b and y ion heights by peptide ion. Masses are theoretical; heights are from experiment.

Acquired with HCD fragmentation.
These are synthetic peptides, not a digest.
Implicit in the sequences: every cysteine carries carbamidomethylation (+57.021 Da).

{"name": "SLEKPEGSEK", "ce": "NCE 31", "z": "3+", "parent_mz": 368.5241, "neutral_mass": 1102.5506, "peak_list": [[147.113, 12, "y_1"], [201.123, 8, "b_2"], [276.155, 4, "y_2"], [323.656, 15, "y_6²⁺"], [363.187, 5, "y_3"], [387.703, 7, "y_7²⁺"], [420.209, 24, "y_4"], [452.225, 2, "y_8²⁺"], [549.251, 12, "y_5"], [646.304, 100, "y_6"], [774.399, 6, "y_7"]]}

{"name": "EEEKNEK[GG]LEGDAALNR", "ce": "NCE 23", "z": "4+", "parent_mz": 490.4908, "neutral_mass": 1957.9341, "peak_list": [[175.119, 3, "y_1"], [201.627, 13, "y_3²⁺"], [237.145, 13, "y_4²⁺"], [259.092, 2, "b_2"], [272.664, 6, "y_5²⁺"], [289.162, 37, "y_2"], [402.246, 100, "y_3"], [472.548, 1, "b_11³⁺"], [473.283, 41, "y_4"], [479.751, 2, "y_9²⁺"], [496.227, 2, "b_12³⁺"], [519.906, 2, "b_13³⁺"], [544.320, 9, "y_5"], [567.624, 2, "y_14³⁺"], [600.820, 2, "y_10²⁺"], [622.294, 2, "b_9²⁺"], [650.804, 2, "b_10²⁺"], [659.347, 2, "y_6"], [708.318, 10, "b_11²⁺"], [716.369, 3, "y_7"], [743.836, 19, "b_12²⁺"], [759.316, 2, "b_6"], [779.355, 9, "b_13²⁺"]]}

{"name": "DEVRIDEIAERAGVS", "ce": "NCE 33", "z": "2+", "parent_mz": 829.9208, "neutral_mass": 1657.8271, "peak_list": [[205.118, 2, "y_2"], [245.077, 18, "b_2"], [333.177, 1, "y_4"], [344.145, 4, "b_3"], [485.746, 1, "b_8²⁺"], [489.278, 13, "y_5"], [500.246, 7, "b_4"], [521.264, 1, "b_9²⁺"], [585.786, 1, "b_10²⁺"], [613.330, 6, "b_5"], [618.321, 3, "y_6"], [658.352, 4, "y_12²⁺"], [663.836, 15, "b_11²⁺"], [689.358, 9, "y_7"], [699.355, 5, "b_12²⁺"], [707.886, 100, "y_13²⁺"], [727.865, 8, "b_13²⁺"], [728.357, 30, "b_6"], [772.407, 66, "y_14²⁺"], [777.400, 16, "b_14²⁺"], [802.442, 14, "y_8"], [857.400, 11, "b_7"], [931.484, 29, "y_9"], [970.484, 8, "b_8"], [1041.521, 7, "b_9"], [1046.511, 17, "y_10"], [1159.595, 14, "y_11"], [1170.564, 10, "b_10"], [1397.702, 1, "b_12"]]}

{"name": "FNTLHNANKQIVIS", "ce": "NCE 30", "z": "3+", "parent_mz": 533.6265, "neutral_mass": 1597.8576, "peak_list": [[106.050, 99, "y_1"], [110.071, 13, "imm. H"], [219.134, 66, "y_2"], [262.119, 44, "b_2"], [318.202, 5, "y_3"], [363.166, 16, "b_3"], [364.180, 4, "b_6²⁺"], [520.767, 22, "b_9²⁺"], [562.315, 7, "y_10²⁺"], [584.797, 82, "b_10²⁺"], [641.339, 100, "b_11²⁺"], [669.380, 21, "y_12²⁺"], [690.873, 76, "b_12²⁺"], [726.402, 7, "y_13²⁺"], [727.352, 9, "b_6"], [798.389, 13, "b_7"], [912.432, 29, "b_8"], [1040.527, 17, "b_9"]]}

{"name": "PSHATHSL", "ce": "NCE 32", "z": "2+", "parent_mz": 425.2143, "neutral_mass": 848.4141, "peak_list": [[110.071, 100, "imm. H"], [132.102, 24, "y_1"], [185.092, 17, "b_2"], [219.134, 55, "y_2"], [316.151, 32, "b_6²⁺"], [322.151, 8, "b_3"], [333.172, 54, "y_6²⁺"], [356.193, 40, "y_3"], [359.667, 25, "b_7²⁺"], [376.688, 29, "y_7²⁺"], [457.241, 22, "y_4"], [494.236, 13, "b_5"], [528.278, 38, "y_5"], [631.295, 8, "b_6"], [665.337, 25, "y_6"], [718.327, 4, "b_7"], [752.369, 37, "y_7"]]}

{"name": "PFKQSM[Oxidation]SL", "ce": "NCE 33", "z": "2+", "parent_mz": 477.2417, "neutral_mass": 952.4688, "peak_list": [[132.102, 44, "y_1"], [219.134, 82, "y_2"], [245.128, 50, "b_2"], [294.661, 4, "b_5²⁺"], [366.169, 6, "y_3"], [368.178, 9, "b_6²⁺"], [373.223, 23, "b_3"], [411.694, 21, "b_7²⁺"], [453.201, 9, "y_4"], [501.282, 32, "b_4"], [581.260, 11, "y_5"], [588.314, 17, "b_5"], [709.355, 83, "y_6"], [735.349, 18, "b_6"], [822.381, 11, "b_7"], [856.423, 100, "y_7"]]}

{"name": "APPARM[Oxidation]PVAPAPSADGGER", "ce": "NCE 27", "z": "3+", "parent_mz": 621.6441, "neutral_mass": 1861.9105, "peak_list": [[169.097, 29, "b_2"], [175.119, 2, "y_1"], [266.150, 1, "b_3"], [320.665, 3, "b_6²⁺"], [394.680, 69, "y_8²⁺"], [418.204, 15, "y_4"], [418.726, 34, "b_8²⁺"], [430.199, 3, "y_9²⁺"], [454.245, 41, "b_9²⁺"], [478.725, 29, "y_10²⁺"], [502.771, 16, "b_10²⁺"], [514.244, 7, "y_11²⁺"], [533.231, 6, "y_5"], [538.289, 14, "b_11²⁺"], [604.269, 8, "y_6"], [691.301, 11, "y_7"], [763.873, 1, "y_15²⁺"], [788.353, 76, "y_8"], [799.391, 3, "y_16²⁺"], [836.445, 13, "b_8"], [847.918, 100, "y_17²⁺"], [859.390, 11, "y_9"], [896.444, 2, "y_18²⁺"], [907.482, 50, "b_9"], [956.443, 56, "y_10"], [1004.535, 1, "b_10"], [1027.480, 22, "y_11"], [1075.572, 16, "b_11"]]}

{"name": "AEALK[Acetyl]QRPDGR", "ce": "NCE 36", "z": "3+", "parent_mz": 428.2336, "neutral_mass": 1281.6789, "peak_list": [[175.119, 17, "y_1"], [201.087, 41, "b_2"], [232.140, 100, "y_2"], [272.124, 7, "b_3"], [347.167, 10, "y_3"], [364.694, 14, "y_6²⁺"], [444.220, 26, "y_4"], [449.746, 39, "y_7²⁺"], [506.288, 23, "y_8²⁺"], [541.807, 72, "y_9²⁺"], [606.328, 13, "y_10²⁺"]]}

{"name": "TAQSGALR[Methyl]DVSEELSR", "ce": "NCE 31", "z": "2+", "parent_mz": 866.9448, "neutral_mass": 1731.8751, "peak_list": [[173.092, 9, "b_2"], [175.119, 54, "y_1"], [262.151, 5, "y_2"], [375.235, 62, "y_3"], [388.183, 6, "b_4"], [504.278, 61, "y_4"], [516.241, 8, "b_6"], [615.310, 6, "b_12²⁺"], [679.831, 10, "b_13²⁺"], [720.352, 11, "y_6"], [819.421, 100, "y_7"], [914.469, 83, "b_9"], [934.448, 50, "y_8"], [1013.537, 11, "b_10"], [1229.612, 51, "b_12"], [1358.655, 70, "b_13"], [1471.739, 13, "b_14"], [1558.771, 27, "b_15"]]}

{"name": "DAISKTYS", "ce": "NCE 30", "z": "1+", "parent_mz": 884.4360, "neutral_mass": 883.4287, "peak_list": [[187.071, 15, "b_2"], [300.155, 55, "b_3"], [387.187, 66, "b_4"], [498.256, 36, "y_4"], [515.282, 19, "b_5"], [585.288, 51, "y_5"], [616.330, 100, "b_6"], [698.372, 7, "y_6"], [769.409, 8, "y_7"], [779.393, 25, "b_7"]]}

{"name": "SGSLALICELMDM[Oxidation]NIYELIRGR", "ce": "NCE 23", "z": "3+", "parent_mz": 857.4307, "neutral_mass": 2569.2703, "peak_list": [[145.061, 3, "b_2"], [175.119, 5, "y_1"], [232.093, 19, "b_3"], [232.140, 2, "y_2"], [345.177, 12, "b_4"], [416.214, 35, "b_5"], [529.298, 33, "b_6"], [567.325, 2, "y_9²⁺"], [640.843, 8, "y_10²⁺"], [642.382, 17, "b_7"], [698.356, 10, "y_11²⁺"], [763.876, 14, "y_12²⁺"], [802.413, 5, "b_8"], [820.418, 16, "y_13²⁺"], [884.940, 18, "y_14²⁺"], [931.455, 4, "b_9"], [964.955, 100, "y_15²⁺"], [1021.497, 99, "y_16²⁺"], [1044.539, 3, "b_10"], [1078.039, 67, "y_17²⁺"], [1113.558, 46, "y_18²⁺"], [1170.100, 3, "y_19²⁺"]]}

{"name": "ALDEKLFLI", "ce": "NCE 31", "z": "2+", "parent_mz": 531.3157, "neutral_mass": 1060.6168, "peak_list": [[132.102, 79, "y_1"], [185.128, 69, "b_2"], [245.186, 38, "y_2"], [300.155, 16, "b_3"], [392.254, 3, "y_3"], [409.226, 2, "b_7²⁺"], [429.198, 12, "b_4"], [495.797, 1, "y_8²⁺"], [505.338, 3, "y_4"], [557.293, 16, "b_5"], [633.433, 17, "y_5"], [670.377, 48, "b_6"], [762.476, 20, "y_6"], [817.445, 100, "b_7"], [877.503, 93, "y_7"], [930.529, 40, "b_8"], [990.587, 4, "y_8"]]}

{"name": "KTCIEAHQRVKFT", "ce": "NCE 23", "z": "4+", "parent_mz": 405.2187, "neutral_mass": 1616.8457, "peak_list": [[120.066, 30, "y_1"], [329.523, 70, "y_8³⁺"], [390.181, 20, "b_3"], [458.262, 50, "y_7²⁺"], [463.575, 20, "y_11³⁺"], [493.780, 100, "y_8²⁺"], [497.258, 70, "y_12³⁺"], [500.270, 40, "b_12³⁺"], [503.265, 30, "b_4"], [558.301, 90, "y_9²⁺"], [614.844, 40, "y_10²⁺"], [632.307, 10, "b_5"], [694.859, 10, "y_11²⁺"]]}

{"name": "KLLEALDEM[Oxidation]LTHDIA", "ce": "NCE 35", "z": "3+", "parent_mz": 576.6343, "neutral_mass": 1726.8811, "peak_list": [[203.139, 11, "y_2"], [242.186, 17, "b_2"], [334.721, 2, "b_6²⁺"], [335.182, 2, "y_6²⁺"], [355.270, 24, "b_3"], [392.234, 2, "b_7²⁺"], [408.700, 2, "y_7²⁺"], [455.225, 20, "y_4"], [456.755, 4, "b_8²⁺"], [473.221, 2, "y_8²⁺"], [484.313, 23, "b_4"], [530.273, 4, "b_9²⁺"], [555.350, 81, "b_5"], [556.273, 20, "y_5"], [637.339, 5, "b_11²⁺"], [668.434, 34, "b_6"], [669.357, 14, "y_6"], [705.869, 5, "b_12²⁺"], [763.382, 100, "b_13²⁺"], [783.461, 47, "b_7"], [816.392, 12, "y_7"], [819.924, 5, "b_14²⁺"], [912.504, 23, "b_8"], [945.435, 4, "y_8"], [1059.539, 10, "b_9"], [1273.671, 3, "b_11"]]}